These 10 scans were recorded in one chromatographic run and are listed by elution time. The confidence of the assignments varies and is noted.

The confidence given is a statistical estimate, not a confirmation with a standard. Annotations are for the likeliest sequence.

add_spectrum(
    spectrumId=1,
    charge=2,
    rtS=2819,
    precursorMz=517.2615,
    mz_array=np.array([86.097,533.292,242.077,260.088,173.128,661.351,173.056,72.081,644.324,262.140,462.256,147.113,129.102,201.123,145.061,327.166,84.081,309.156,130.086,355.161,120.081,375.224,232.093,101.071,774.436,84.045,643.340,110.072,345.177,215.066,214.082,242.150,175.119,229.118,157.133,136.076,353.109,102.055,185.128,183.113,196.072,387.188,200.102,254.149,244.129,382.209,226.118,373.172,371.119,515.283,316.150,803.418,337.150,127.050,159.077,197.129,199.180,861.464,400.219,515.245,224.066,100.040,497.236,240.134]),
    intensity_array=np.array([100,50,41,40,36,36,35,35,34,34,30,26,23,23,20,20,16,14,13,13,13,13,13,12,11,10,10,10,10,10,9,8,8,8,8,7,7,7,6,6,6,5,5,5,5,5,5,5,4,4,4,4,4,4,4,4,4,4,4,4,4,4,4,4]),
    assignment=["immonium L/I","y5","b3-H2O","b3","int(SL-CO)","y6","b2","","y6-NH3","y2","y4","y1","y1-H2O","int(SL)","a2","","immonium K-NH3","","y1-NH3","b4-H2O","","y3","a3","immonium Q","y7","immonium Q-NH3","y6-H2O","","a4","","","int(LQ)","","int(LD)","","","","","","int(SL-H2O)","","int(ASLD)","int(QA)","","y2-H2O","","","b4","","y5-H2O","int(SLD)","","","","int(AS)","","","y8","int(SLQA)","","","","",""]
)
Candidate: N[Deamidated]GSLQASLDK
Probability correct: 99%
Mods: deamidation on N1
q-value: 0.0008
Order not fixed by the main ion series: N1-G2

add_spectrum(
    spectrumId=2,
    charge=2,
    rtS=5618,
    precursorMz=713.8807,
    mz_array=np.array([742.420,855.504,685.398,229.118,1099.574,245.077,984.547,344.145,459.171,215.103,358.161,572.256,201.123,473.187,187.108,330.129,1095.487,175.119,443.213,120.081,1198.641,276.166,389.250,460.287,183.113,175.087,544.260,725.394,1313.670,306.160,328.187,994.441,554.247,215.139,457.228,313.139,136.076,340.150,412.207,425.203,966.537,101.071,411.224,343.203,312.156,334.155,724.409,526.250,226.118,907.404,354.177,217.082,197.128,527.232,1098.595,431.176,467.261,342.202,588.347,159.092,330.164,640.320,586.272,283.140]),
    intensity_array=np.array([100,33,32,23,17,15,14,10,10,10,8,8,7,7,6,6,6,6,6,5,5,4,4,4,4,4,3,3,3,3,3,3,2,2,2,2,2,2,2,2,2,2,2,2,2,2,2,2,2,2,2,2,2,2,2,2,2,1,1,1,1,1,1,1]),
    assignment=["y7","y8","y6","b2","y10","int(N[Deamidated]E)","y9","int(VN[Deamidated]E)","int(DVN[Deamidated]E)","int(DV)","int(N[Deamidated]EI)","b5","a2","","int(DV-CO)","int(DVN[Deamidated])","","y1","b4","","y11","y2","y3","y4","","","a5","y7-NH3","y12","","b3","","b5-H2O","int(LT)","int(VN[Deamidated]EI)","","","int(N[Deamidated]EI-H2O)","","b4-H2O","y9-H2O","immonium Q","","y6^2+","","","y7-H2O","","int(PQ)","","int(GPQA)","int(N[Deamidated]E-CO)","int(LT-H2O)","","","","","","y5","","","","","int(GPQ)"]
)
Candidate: IDVN[Deamidated]EIGPQALTR
Probability correct: 99%
Mods: deamidation on N4
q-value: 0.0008
Order not fixed by the main ion series: none

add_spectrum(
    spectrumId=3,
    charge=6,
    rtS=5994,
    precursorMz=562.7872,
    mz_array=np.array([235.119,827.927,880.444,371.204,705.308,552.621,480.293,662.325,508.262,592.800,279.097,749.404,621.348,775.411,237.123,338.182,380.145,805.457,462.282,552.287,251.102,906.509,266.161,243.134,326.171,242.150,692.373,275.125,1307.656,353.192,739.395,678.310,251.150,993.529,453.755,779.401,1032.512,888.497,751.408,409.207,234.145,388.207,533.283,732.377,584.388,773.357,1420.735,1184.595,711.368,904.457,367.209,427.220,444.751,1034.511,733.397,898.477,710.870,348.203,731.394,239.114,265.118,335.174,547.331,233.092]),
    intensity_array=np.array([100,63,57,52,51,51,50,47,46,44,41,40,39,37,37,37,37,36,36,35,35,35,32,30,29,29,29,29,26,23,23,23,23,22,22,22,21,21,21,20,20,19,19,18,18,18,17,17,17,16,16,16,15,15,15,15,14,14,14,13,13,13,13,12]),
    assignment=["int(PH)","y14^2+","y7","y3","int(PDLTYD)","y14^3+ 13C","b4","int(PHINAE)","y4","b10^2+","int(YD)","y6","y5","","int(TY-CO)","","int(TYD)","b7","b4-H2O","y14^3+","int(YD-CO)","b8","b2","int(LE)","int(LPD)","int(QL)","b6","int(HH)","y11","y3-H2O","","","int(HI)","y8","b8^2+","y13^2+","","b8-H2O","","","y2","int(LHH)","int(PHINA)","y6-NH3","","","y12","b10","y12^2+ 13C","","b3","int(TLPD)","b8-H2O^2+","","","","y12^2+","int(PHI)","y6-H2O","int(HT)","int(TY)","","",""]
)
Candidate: KHTLPDLTYDYGALEPHINAEIMQLHHSK
Probability correct: 99%
Mods: none
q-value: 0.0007
Order not fixed by the main ion series: K1-H2, P5-D6, Y9-D10, Y11-E15, N19-E21, S28-K29

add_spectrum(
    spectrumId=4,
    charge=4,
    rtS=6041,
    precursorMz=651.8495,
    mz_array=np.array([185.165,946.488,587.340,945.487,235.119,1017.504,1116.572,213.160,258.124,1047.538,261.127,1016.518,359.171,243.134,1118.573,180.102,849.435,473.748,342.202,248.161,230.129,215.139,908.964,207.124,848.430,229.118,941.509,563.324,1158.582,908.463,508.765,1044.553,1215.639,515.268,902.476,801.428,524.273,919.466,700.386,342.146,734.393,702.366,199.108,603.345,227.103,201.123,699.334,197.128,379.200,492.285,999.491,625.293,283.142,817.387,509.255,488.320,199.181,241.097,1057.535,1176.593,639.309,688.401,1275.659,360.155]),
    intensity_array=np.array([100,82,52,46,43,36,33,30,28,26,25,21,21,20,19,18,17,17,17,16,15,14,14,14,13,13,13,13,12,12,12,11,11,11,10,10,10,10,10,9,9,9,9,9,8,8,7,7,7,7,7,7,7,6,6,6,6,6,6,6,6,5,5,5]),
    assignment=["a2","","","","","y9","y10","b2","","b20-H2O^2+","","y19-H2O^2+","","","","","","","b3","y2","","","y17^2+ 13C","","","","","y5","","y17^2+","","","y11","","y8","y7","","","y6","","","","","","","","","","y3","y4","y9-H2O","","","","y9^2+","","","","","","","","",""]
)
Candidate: LVELVPHPETATTVVDTTHALMTK as its M+1 isotope
Probability correct: 99%
Mods: none
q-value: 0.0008
Order not fixed by the main ion series: L1-V2, L4-H7, P8-T13, T23-K24

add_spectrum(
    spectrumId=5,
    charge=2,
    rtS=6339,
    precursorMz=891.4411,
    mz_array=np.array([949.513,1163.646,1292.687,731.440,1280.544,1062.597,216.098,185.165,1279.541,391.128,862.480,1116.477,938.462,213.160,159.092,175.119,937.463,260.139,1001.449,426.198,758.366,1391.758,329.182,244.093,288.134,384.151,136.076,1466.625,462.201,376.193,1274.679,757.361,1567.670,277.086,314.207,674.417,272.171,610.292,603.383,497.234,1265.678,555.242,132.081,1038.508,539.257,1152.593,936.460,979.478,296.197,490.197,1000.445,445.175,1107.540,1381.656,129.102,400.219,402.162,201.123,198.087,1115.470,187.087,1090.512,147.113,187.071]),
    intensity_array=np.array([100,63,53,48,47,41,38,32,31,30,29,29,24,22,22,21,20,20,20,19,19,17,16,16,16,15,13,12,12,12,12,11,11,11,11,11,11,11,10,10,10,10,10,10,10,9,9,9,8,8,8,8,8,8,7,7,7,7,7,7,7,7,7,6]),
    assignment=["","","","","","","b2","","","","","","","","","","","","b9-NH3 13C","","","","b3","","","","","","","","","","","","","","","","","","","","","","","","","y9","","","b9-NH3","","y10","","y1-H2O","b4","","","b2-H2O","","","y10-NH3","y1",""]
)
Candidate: SQLAC[Carbamidomethyl]IQTDSVADMLK as its M+2 isotope
Probability correct: 80%

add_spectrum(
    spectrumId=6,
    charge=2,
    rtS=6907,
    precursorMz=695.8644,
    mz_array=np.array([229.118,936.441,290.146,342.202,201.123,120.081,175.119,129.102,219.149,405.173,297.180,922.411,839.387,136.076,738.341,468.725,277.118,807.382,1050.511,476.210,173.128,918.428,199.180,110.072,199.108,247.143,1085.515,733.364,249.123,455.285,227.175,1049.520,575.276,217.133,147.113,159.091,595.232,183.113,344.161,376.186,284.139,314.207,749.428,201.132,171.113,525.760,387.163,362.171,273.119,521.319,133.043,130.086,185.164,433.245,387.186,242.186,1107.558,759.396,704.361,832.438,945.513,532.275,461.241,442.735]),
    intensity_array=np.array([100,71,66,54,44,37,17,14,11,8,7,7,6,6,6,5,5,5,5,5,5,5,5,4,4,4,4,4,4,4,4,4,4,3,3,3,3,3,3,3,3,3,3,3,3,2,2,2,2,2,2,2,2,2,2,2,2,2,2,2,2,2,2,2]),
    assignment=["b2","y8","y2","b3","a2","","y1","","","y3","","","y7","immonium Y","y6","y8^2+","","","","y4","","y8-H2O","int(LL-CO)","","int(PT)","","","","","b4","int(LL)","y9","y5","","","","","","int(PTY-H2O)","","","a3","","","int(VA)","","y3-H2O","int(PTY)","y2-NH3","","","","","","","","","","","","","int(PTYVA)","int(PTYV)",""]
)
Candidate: DLLIPTYVAN[Deamidated]DR
Probability correct: 99%
Mods: deamidation on N10
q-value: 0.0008
Order not fixed by the main ion series: D1-L2

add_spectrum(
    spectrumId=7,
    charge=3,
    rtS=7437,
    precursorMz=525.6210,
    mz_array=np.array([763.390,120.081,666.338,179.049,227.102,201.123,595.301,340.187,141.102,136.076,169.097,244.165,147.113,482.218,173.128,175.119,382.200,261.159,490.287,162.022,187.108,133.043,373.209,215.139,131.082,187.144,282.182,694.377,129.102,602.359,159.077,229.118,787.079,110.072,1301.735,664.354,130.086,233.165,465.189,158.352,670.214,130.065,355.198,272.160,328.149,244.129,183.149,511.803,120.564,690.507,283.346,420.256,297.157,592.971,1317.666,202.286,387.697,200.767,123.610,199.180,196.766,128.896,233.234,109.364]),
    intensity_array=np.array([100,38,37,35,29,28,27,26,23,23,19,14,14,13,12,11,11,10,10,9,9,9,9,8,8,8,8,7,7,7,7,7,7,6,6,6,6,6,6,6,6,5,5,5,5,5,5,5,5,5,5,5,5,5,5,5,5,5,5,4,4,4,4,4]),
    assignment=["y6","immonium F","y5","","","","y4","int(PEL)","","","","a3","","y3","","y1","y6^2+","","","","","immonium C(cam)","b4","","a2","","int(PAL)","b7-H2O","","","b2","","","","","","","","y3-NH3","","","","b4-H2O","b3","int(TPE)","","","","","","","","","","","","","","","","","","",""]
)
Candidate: SALTPELVPALC[Carbamidomethyl]FR as its M+1 isotope
Probability correct: 99%
Mods: carbamidomethylation on C12
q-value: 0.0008
Order not fixed by the main ion series: S1-A2, P5-V8, C12-F13

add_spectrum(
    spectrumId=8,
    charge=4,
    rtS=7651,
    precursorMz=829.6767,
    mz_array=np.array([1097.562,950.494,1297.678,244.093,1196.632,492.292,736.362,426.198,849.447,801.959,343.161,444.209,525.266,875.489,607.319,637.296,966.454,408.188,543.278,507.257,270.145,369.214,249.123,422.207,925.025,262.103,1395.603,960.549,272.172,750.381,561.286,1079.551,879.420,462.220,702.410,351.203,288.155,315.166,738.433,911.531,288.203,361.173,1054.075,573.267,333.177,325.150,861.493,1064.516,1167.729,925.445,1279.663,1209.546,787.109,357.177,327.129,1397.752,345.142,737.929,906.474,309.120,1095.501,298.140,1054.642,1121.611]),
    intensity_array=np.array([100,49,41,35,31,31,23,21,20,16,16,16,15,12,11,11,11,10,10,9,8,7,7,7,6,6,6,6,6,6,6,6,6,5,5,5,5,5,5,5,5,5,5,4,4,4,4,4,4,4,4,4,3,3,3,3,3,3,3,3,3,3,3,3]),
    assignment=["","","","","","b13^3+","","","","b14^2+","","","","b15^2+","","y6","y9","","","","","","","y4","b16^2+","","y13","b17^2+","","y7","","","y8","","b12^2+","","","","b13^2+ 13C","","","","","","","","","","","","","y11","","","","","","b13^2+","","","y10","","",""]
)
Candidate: RGFSLLLRPTVYAQFVAGENESEISQSMGK as its M+1 isotope
Probability correct: 90%
Mods: none
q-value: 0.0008
Order not fixed by the main ion series: R1-Y12, G18-E19, S25-Q26, S27-K30

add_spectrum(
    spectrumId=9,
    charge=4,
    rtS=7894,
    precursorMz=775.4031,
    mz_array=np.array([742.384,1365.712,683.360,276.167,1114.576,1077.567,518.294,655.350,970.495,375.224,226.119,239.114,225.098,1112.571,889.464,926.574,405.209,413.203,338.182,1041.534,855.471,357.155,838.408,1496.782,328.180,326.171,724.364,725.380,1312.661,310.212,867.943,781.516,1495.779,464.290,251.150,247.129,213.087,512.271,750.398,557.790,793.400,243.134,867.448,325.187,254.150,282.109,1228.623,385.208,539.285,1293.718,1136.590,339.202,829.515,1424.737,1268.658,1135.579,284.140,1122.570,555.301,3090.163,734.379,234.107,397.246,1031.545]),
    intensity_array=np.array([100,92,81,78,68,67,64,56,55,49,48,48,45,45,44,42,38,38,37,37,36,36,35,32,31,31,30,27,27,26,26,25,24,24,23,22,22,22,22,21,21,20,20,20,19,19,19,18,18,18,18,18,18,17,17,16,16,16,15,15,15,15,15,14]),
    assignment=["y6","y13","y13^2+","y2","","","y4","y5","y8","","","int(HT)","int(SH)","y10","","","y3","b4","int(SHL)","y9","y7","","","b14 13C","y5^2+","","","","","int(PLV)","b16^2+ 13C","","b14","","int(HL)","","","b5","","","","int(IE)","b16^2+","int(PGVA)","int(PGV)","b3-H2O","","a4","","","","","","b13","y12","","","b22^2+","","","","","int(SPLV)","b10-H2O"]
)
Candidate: N[Deamidated]SPLVSHLSLFDIAHTPGVAADLSHIETR
Probability correct: 98%
Mods: deamidation on N1
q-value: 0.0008
Order not fixed by the main ion series: N1-L4, S6-I13, H15-T16, G18-V19, T28-R29

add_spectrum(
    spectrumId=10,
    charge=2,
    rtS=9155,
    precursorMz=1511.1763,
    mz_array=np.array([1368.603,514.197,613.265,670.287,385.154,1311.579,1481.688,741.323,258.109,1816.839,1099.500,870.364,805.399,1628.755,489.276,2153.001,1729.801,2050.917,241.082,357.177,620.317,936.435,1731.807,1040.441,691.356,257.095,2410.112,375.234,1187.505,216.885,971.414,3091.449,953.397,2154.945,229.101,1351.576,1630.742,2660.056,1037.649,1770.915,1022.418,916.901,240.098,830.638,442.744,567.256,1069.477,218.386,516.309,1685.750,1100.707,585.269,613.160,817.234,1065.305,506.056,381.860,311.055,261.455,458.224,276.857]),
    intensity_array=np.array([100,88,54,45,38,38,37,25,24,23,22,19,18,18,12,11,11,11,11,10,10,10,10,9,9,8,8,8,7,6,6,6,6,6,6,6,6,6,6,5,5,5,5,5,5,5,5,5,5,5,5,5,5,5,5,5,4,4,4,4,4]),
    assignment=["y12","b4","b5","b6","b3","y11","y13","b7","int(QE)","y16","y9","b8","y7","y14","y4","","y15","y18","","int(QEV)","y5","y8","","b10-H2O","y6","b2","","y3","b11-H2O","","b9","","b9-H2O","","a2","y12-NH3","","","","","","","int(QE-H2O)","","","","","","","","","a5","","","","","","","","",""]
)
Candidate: C[Pyro-carbamidomethyl]LQEVGAETSFSTFLGPDYMNAMNSLR
Probability correct: 75%

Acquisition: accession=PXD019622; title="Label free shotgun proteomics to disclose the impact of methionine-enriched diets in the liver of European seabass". Sample organism: Dicentrarchus labrax. European seabass juveniles were fed plant-based diets with four dietary methionine levels (0.77%, 1%, 1.36% and 1.66% w/w; 1% is the reference diet) for 85 days in triplicate tanks. Liver proteomes of three fish per tank (nine per diet) were compared by label-free shotgun proteomics to assess the hepatic response to methionine supplementation. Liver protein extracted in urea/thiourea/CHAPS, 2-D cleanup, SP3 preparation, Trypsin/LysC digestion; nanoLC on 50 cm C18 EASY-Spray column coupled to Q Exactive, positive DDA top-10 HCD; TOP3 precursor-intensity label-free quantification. Conditions of this sample: material: liver; time: 85 days of feeding. The digestion used trypsin. The peptides were measured on Q Exactive.